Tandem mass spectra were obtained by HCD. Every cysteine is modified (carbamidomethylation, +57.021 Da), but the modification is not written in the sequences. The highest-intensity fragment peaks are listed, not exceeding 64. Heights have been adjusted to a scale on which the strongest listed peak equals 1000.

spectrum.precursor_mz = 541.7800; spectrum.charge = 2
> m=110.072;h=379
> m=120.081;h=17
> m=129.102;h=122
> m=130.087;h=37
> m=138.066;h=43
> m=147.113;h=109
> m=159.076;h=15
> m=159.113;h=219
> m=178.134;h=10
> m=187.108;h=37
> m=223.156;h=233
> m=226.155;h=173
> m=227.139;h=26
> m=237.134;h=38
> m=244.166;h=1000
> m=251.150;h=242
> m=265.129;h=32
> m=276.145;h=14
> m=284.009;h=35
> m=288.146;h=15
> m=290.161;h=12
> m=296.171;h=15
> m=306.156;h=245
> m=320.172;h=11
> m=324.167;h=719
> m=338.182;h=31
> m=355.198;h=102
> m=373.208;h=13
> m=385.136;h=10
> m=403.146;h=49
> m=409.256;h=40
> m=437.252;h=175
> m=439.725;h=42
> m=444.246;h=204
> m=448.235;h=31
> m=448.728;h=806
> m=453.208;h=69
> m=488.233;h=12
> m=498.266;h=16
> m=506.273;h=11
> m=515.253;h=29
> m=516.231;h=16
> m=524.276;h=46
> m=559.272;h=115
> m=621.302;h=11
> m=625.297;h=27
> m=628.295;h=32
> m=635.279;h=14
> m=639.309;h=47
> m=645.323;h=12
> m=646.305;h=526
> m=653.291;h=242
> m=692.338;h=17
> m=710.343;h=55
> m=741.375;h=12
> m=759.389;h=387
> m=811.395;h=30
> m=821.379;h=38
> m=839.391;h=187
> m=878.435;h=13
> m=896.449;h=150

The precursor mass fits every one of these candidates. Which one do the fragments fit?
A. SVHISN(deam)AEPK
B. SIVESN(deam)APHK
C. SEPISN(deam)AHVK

Choice A (SVHISN(deam)AEPK). Looking at matched b and y ions, we get 16 for A, 2 for B and 2 for C.

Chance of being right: 99%
Ions assigned:
110.072: immonium H
129.102: y1-H2O
130.087: y1-NH3
147.113: y1
159.113: a2
187.108: b2
223.156: HI-CO internal
226.155: y2-H2O
227.139: y2-NH3
237.134: VH internal
244.166: y2
251.150: HI internal
296.171: a3
306.156: b3-H2O
320.172: HIS-H2O internal
324.167: b3
338.182: HIS internal
355.198: y3-H2O
373.208: y3
403.146: SN(deam)AE internal
409.256: a4
437.252: b4
439.725: y8-H2O++
444.246: y4
448.728: y8++
453.208: HISN(deam) internal
498.266: y9++
506.273: b5-H2O
559.272: y5
621.302: b6-H2O
628.295: y6-H2O
639.309: b6
646.305: y6
692.338: b7-H2O
710.343: b7
741.375: y7-H2O
759.389: y7
811.395: a8
821.379: b8-H2O
839.391: b8
878.435: y8-H2O
896.449: y8